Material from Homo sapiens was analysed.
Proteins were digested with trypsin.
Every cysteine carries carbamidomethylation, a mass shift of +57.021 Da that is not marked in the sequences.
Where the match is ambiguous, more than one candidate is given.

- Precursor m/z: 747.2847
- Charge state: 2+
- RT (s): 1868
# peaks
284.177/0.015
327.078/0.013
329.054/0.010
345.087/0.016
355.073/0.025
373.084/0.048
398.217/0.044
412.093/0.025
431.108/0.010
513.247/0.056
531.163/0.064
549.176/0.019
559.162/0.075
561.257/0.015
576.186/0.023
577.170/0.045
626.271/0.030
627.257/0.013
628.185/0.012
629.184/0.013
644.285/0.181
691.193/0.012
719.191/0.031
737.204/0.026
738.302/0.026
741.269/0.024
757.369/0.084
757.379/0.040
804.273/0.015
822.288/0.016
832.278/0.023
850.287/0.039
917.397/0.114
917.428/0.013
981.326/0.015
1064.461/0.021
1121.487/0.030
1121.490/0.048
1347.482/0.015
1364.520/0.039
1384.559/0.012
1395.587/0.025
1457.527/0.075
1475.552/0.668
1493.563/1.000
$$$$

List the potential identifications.
EY[Phospho]GFCIMDNHK [secure]

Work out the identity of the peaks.
y(2) at 284.177; a(2) at 345.087; b(2)-H2O at 355.073; b(2) at 373.084; y(3) at 398.217; b(3)-H2O at 412.093; y(4) at 513.247; a(4) at 549.176; b(4)-H2O at 559.162; y(9) 2+ at 561.257; b(4) at 577.170; y(5)-H2O at 626.271; y(5)-NH3 at 627.257; y(5) at 644.285; b(5)-H2O at 719.191; b(5) at 737.204; y(6) at 757.369; a(6) at 822.288; b(6)-H2O at 832.278; b(6) at 850.287; y(7) at 917.397; b(7) at 981.326; y(8) at 1064.461; y(9) at 1121.487; y(10)-NH3 at 1347.482; y(10) at 1364.520; prec at 1493.563

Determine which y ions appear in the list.
y2, y3, y4, y5, y6, y7, y8, y9 and y10.

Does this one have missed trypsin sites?
Count: 0.